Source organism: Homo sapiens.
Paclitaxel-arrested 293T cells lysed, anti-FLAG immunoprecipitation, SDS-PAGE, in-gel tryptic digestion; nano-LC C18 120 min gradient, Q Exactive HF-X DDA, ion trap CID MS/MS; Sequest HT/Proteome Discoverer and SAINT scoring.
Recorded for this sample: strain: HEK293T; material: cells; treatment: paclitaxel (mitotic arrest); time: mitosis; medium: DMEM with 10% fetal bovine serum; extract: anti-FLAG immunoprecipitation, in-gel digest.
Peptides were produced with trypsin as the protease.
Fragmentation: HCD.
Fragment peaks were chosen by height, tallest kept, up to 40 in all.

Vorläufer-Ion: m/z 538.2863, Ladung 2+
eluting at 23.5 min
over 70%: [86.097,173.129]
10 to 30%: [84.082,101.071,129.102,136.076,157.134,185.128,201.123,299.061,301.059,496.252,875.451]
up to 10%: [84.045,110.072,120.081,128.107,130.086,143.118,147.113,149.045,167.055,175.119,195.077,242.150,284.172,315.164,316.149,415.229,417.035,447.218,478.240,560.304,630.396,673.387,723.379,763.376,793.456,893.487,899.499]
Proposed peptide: TVSDLID(cam)QK (prob. 55%)
Precursor neutral mass: 1074.558 Da
Annotated peaks: a2 173.129; immonium L/I 86.097; b2 201.123; immonium Q 101.071; y1-18 129.102; y7 875.451; immonium K-17 84.082; y3 447.218; SDL internal 316.149; y1 147.113; y4 560.304; immonium Q-17 84.045; y1-17 130.086; y5 673.387